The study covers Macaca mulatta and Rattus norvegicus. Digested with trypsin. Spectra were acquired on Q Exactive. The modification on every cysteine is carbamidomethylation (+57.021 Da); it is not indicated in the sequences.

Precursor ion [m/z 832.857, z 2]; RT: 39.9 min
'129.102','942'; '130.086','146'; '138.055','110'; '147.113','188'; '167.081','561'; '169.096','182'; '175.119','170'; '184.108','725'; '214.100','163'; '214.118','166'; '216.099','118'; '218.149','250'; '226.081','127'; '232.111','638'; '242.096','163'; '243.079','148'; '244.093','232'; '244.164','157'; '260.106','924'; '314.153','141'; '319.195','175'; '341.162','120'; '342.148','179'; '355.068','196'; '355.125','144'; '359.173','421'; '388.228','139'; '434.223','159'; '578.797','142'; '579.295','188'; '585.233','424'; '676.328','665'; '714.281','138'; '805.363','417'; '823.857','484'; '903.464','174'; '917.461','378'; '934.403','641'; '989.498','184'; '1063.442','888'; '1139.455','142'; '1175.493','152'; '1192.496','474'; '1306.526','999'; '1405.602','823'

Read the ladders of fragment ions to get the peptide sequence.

Precursor m/z = 832.857, charge = 2+, neutral mass = 1663.699 Da.

y-ion ladder, read starting at the C-terminus, from H2O plus a proton (19.018):
y1 147.113: +128.095 = K
y2 218.149: +71.036 = A
y3 319.195: +101.046 = T
y4 434.223: +115.028 = D
y6 676.328: +242.105 = a gap consistent with N + Q
y7 805.363: +129.035 = E
y8 934.403: +129.040 = E
y9 1063.442: +129.039 = E
y10 1192.496: +129.054 = E
y11 1306.526: +114.030 = N
y12 1405.602: +99.076 = V
The last y ion falls 259.10 short of MH+, which corresponds to a gap consistent with C(+57.02) + V, or M + Q

b ions read from the N-terminal end; the starting point is a proton (1.007):
b2 260.106: +259.099 = a gap consistent with C(+57.02) + V, or M + Q
b3 359.173: +99.067 = V

Sequence with mass gaps: <259.099>VNEEEE<242.105>DTAK.

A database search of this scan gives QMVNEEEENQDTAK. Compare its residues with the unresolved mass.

Gap 259.099 -> QM (259.099)
Gap 242.105 -> NQ (242.102)
Total: 1663.700 Da calculated, 1663.699 Da from the precursor.

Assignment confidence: firm, 99%
What each peak is: {"y1-18": 129.102, "y1-17": 130.086, "y1": 147.113, "internal-VN": 214.118, "internal-NE-28": 216.099, "y2": 218.149, "internal-NE-18": 226.081, "a2": 232.111, "b2-18": 242.096, "b2-17": 243.079, "internal-NE": 244.093, "b2": 260.106, "y3": 319.195, "b3-18": 341.162, "b3-17": 342.148, "b3": 359.173, "y4": 434.223, "b5-17": 585.233, "y6": 676.328, "b6-17": 714.281, "y7": 805.363, "prec-18^2+": 823.857, "y8": 934.403, "y9": 1063.442, "y10": 1192.496, "y11": 1306.526, "y12": 1405.602}